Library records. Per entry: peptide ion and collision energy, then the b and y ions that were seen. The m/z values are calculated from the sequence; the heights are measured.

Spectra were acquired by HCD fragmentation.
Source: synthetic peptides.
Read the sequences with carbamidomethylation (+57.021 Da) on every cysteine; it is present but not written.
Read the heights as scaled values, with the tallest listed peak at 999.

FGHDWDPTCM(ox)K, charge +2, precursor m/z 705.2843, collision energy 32
147.113  160 <y1>; 205.097  13 <b2>; 294.148  240 <y2>; 342.156  599 <b3>; 454.179  173 <y3>; 457.183  533 <b4>;
478.698  13 <b8++>; 603.239  373 <y9++>; 631.750  120 <y10++>; 643.262  160 <b5>; 652.279  999 <y5>; 758.289  626 <b6>;
767.306  173 <y6>; 953.386  173 <y7>; 956.390  53 <b8>; 1068.412  200 <y8>; 1116.420  53 <b9>

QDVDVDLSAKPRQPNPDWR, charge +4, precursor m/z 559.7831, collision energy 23
244.093  30 <b2>; 361.198  110 <y2>; 484.920  10 <b13+++>; 522.283  80 <y13+++>; 555.285  999 <b15+++>; 560.625  230 <y14+++>;
583.297  50 <y9++>; 593.648  140 <y15+++>; 625.978  50 <b17+++>; 631.990  380 <y16+++>; 665.013  110 <y17+++>; 703.355  50 <y18+++>;
726.379  10 <y12++>; 726.876  10 <b13++>

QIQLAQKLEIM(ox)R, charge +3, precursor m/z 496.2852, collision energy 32
175.119  200 <y1>; 242.150  346 <b2>; 322.154  120 <y2>; 339.186  27 <y5++>; 370.208  27 <b3>; 403.234  413 <y6++>;
435.238  400 <y3>; 467.263  173 <y7++>; 502.781  879 <y8++>; 559.324  679 <y9++>; 564.281  813 <y4>; 583.351  373 <b10++>;
623.353  386 <y10++>; 677.365  999 <y5>; 679.895  93 <y11++>; 805.460  466 <y6>; 933.519  93 <y7>; 1004.556  160 <y8>

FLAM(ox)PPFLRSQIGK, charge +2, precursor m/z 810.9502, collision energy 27
147.113  80 <y1>; 204.134  130 <y2>; 261.160  110 <b2>; 317.218  50 <y3>; 332.197  330 <b3>; 479.232  270 <b4>;
571.838  529 <y10++>; 645.355  210 <y11++>; 680.874  330 <y12++>; 688.410  40 <y6>; 737.416  60 <y13++>; 1045.615  120 <y9>;
1142.668  999 <y10>; 1289.703  70 <y11>; 1360.741  60 <y12>; 1417.766  70 <b12>

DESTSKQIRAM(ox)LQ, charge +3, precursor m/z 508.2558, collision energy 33
147.076  999 <y1>; 245.077  698 <b2>; 260.160  144 <y2>; 332.109  96 <b3>; 433.157  12 <b4>; 502.289  36 <y8++>;
523.267  96 <b9++>; 545.805  72 <y9++>; 558.786  132 <b10++>; 596.329  60 <y10++>; 632.304  975 <b11++>; 634.334  84 <y5>;
639.845  361 <y11++>; 688.846  193 <b12++>; 747.418  60 <y6>; 776.342  36 <b7>; 875.477  72 <y7>; 1003.572  12 <y8>